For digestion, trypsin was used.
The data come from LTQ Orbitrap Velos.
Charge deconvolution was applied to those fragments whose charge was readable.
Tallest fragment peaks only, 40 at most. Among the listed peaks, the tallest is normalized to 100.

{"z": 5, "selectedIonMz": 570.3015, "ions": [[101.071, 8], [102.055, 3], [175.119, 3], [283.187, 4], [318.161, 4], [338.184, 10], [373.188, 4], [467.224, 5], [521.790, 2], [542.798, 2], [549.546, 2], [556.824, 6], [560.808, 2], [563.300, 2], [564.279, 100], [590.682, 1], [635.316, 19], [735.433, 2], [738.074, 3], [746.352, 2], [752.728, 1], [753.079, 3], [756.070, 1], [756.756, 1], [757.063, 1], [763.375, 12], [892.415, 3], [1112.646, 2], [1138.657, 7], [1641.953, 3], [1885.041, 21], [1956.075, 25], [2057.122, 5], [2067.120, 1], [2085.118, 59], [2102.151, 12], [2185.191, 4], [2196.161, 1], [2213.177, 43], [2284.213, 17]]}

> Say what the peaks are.
101.071: Q immonium; 102.055: E immonium; 175.119: y1; 283.187: b3 2+; 318.161: y5 2+; 338.184: y2; 373.188: y6-H2O 2+; 467.224: y3; 556.824: b7 2+; 564.279: y4; 635.316: y5; 746.352: y6-NH3; 763.375: y6; 892.415: y7; 1112.646: b7; 1641.953: b10; 1885.041: b12; 1956.075: b13; 2057.122: a14; 2067.120: b14-H2O; 2085.118: b14; 2185.191: a15; 2196.161: b15-NH3; 2213.177: b15; 2284.213: b16

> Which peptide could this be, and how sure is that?
[TMT6plex]-VVHLYRN[Deamidated]GK[TMT6plex]DQDAEQAPEYR
Certainty: 0.95
Alternative assignments: n/a

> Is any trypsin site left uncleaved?
2 altogether: after R6 and K9.

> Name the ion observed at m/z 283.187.
The identity of the m/z 283.187 peak is b3 2+: the first 3 residues (VVH), charge 2+.

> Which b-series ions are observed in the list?
b3, b7, b10, b12, b13, b14, b15 and b16.